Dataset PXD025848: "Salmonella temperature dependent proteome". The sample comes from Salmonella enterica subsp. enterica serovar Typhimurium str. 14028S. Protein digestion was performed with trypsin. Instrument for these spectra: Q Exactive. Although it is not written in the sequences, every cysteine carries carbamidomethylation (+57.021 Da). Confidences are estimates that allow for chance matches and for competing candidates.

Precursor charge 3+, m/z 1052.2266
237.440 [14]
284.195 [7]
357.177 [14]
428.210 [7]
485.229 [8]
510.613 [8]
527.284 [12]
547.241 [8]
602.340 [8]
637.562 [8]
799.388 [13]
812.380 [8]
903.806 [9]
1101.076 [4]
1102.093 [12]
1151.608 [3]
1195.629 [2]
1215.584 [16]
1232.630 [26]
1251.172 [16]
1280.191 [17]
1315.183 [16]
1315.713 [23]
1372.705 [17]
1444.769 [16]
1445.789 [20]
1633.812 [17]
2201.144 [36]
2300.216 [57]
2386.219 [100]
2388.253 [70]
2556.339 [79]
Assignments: {"602.340": "y(5)", "1232.630": "y(11)", "1444.769": "y(13)", "2201.144": "y(20)", "1101.076": "y(20)++", "2300.216": "y(21)", "284.195": "b(3)", "527.284": "b(5)", "1215.584": "y(11)-NH3", "357.177": "internal LQD"}
Peptide: VALQDAGLSVSDINDVILVGGQTRMPMVQK (confidence 60%) / something else (confidence 40%)
Precursor neutral mass: 3153.658 Da